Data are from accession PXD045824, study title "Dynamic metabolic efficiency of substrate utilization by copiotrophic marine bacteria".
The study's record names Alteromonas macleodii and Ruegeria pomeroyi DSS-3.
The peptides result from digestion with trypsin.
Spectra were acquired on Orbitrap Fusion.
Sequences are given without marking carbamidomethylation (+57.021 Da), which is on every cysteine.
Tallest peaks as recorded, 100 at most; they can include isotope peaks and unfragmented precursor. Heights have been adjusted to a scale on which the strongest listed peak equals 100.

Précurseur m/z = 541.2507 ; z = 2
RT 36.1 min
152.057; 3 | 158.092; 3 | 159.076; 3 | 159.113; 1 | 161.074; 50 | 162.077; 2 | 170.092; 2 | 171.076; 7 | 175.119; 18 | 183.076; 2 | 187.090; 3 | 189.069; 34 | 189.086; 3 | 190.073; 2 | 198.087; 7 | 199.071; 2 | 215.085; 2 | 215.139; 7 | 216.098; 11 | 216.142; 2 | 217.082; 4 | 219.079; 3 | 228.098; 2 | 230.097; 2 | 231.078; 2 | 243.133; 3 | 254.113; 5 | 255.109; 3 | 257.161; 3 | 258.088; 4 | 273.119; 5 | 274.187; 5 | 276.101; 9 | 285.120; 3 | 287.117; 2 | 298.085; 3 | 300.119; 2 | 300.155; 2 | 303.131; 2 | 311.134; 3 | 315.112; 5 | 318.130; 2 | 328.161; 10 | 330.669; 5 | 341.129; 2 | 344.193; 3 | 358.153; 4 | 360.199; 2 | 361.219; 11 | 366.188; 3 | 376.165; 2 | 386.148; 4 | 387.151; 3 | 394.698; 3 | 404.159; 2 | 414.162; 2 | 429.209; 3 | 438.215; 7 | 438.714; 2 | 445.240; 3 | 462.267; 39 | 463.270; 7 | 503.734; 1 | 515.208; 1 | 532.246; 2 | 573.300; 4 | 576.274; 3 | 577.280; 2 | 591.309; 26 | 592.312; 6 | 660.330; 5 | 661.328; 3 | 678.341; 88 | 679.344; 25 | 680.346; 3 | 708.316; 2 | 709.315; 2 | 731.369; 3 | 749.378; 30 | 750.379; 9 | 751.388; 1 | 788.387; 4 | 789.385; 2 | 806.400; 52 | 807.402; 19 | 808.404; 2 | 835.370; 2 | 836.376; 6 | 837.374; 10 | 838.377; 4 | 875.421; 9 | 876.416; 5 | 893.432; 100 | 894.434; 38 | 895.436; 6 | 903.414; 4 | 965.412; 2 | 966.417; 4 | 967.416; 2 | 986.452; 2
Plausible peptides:
1. GMSGASETSVR - very high
Mods: none
Calculated monoisotopic mass: 1080.4870 Da
Explained intensity: 84%
Backbone bonds with an ion: 9 of 10
From protein: DnaJ domain protein (SPO2850, Q5LPJ8)
Position in protein: 26-36
Organism: Ruegeria pomeroyi
Observed mass: 1080.487 Da
Labelled peaks:
m/z 175.119: y1+
m/z 274.187: y2+
m/z 361.219: y3+
m/z 462.267: y4+
m/z 591.309: y5+
m/z 678.341: y6+
m/z 749.378: y7+
m/z 806.400: y8+
m/z 893.432: y9+
m/z 189.069: b2+
m/z 276.101: b3+
m/z 404.159: b5+
m/z 158.092: y1-NH3+
m/z 257.161: y2-NH3+
m/z 344.193: y3-NH3+
m/z 445.240: y4-NH3+
m/z 573.300: y5-H2O+
m/z 660.330: y6-H2O+
m/z 330.669: y6-H2O++
m/z 731.369: y7-H2O+
m/z 366.188: y7-H2O++
m/z 788.387: y8-H2O+
m/z 394.698: y8-H2O++
m/z 875.421: y9-H2O+
m/z 438.215: y9-H2O++
m/z 503.734: y10-H2O++
m/z 258.088: b3-H2O+
m/z 315.112: b4-H2O+
m/z 386.148: b5-H2O+
m/z 161.074: a2+
m/z 376.165: a5+
m/z 532.246: prec-H2O++
m/z 159.076: int. AS
m/z 171.076: int. TS-H2O
m/z 189.086: int. TS
m/z 198.087: int. SGA-H2O
m/z 199.071: int. SE-H2O
m/z 216.098: int. SGA
m/z 217.082: int. SE
m/z 219.079: int. MS
m/z 300.119: int. SET-H2O
m/z 303.131: int. SGAS
m/z 318.130: int. SET
m/z 162.077: a2+ isotope
m/z 190.073: b2+ isotope
m/z 438.714: y9-H2O++ isotope
m/z 463.270: y4+ isotope
m/z 592.312: y5+ isotope
m/z 661.328: y6-H2O+ isotope
m/z 679.344: y6+ isotope
m/z 680.346: y6+ 2nd isotope
m/z 750.379: y7+ isotope
m/z 751.388: y7+ 2nd isotope
m/z 789.385: y8-H2O+ isotope
m/z 807.402: y8+ isotope
m/z 808.404: y8+ 2nd isotope
m/z 894.434: y9+ isotope
m/z 895.436: y9+ 2nd isotope